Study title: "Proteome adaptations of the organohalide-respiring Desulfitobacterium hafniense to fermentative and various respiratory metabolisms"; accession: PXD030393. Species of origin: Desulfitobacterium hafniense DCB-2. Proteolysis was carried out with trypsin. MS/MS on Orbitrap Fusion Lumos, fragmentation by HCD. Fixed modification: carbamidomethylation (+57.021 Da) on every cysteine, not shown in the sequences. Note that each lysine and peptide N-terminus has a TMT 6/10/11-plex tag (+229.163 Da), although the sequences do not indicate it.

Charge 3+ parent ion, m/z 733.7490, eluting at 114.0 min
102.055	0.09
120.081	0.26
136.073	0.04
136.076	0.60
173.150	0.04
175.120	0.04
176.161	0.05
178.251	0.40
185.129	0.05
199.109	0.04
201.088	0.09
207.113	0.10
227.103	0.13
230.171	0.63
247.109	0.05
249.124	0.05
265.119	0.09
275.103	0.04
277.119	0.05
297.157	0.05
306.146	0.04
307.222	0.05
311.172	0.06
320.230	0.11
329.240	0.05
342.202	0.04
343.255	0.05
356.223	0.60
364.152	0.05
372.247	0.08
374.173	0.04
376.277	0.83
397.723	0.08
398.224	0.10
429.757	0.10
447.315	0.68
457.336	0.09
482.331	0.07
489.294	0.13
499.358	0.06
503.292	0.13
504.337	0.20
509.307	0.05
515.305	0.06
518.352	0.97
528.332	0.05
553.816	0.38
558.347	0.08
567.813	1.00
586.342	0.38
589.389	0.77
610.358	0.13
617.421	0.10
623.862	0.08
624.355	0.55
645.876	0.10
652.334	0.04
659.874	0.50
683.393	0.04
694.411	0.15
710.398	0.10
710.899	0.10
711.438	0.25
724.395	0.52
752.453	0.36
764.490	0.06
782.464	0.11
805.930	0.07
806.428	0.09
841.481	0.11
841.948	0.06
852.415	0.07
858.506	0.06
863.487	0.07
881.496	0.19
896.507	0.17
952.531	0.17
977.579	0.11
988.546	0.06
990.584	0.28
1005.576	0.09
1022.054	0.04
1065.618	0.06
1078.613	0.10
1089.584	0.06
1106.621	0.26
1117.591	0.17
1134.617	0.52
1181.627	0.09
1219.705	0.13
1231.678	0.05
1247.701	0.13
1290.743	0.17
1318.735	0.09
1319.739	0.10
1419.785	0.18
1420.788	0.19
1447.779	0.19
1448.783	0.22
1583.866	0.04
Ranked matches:
1. IRPDFFELAEYAAAK, 0.99
Mass error: +5.0 ppm
Intensity explained: 72%
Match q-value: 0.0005
Protein: Mycofactocin maturase MftC (Dhaf_3352, B8G2M0)
Location: 96-110
Organism: Desulfitobacterium hafniense
Peptide ends: one end was not made by the enzyme
Peak annotations: 376.277: y1 | 447.315: y2 | 518.352: y3 | 589.389: y4 | 752.453: y5 | 881.496: y6 | 952.531: y7 | 1065.618: y8 | 343.255: b1 | 499.358: b2 | 711.438: b4 | 356.223: b4²⁺ | 858.506: b5 | 429.757: b5²⁺ | 1005.576: b6 | 503.292: b6²⁺ | 1134.617: b7 | 567.813: b7²⁺ | 1247.701: b8 | 624.355: b8²⁺ | 1318.735: b9 | 659.874: b9²⁺ | 1447.779: b10 | 724.395: b10²⁺ | 805.930: b11²⁺ | 863.487: y6-H2O | 482.331: b2-NH3 | 694.411: b4-NH3 | 841.481: b5-NH3 | 988.546: b6-NH3 | 1117.591: b7-NH3 | 977.579: a6 | 1106.621: a7 | 1219.705: a8 | 1290.743: a9 | 1419.785: a10 | 185.129: LA internal | 201.088: AE internal | 249.124: FE-CO internal | 277.119: FE internal | 306.146: YAA internal | 364.152: AEY internal | 102.055: imm. E | 120.081: imm. F | 136.076: imm. Y | 230.171: tag ion | 806.428: b11²⁺+i | 1319.739: b9+i | 1420.788: a10+i | 1448.783: b10+i